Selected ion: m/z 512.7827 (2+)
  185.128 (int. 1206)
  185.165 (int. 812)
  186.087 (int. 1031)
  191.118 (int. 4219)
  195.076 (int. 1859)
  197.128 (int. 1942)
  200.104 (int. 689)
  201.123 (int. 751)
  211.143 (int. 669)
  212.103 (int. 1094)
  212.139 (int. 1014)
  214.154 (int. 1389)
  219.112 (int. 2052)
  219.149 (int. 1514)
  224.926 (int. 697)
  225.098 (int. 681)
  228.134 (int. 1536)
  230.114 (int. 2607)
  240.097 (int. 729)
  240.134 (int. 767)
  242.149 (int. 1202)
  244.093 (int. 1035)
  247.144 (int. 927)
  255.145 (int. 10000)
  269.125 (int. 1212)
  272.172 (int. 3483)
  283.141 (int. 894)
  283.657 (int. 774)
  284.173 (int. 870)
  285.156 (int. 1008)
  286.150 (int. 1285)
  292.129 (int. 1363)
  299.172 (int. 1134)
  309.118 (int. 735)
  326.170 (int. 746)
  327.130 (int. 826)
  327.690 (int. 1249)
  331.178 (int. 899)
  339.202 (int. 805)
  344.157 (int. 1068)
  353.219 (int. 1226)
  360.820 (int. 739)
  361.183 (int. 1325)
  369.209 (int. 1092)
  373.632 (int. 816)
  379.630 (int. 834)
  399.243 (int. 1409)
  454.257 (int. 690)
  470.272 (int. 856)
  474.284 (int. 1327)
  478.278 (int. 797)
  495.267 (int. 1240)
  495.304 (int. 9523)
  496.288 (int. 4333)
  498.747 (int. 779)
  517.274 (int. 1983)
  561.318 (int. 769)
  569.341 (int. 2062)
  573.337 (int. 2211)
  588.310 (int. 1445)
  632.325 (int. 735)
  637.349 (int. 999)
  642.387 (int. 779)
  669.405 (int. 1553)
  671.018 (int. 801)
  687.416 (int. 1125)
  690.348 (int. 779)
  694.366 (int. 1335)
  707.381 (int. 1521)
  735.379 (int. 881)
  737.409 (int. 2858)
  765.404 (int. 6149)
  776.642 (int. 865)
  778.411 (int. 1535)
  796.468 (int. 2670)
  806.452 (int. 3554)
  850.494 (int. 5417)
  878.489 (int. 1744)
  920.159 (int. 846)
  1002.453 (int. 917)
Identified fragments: 765.404: b6, 850.494: a7, 191.118: a2, 806.452: y7, 737.409: a6, 219.112: b2, 878.489: b7, 707.381: y6, 474.284: b4, 242.149: y3-18, 637.349: b5, 690.348: y6-17
Possible sequences:
- AFVRYQLGA | 0.99
Monoisotopic mass: 1023.5502 Da | Mass error: +0.7 ppm | Intensity explained: 24% | Backbone bonds with an ion: 6 of 8 | Species: Chlorobaculum tepidum | Measured neutral mass: 1023.551 Da | Residues whose order the peaks leave open: A1-F2, G8-A9

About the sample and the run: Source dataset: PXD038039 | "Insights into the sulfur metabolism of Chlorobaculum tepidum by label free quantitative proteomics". The sample material stems from Chlorobaculum tepidum TLS. Sample conditions: material: whole cell lysate; time: 40 hours post incubation. Proteolysis: trypsin. Dissociation method: HCD.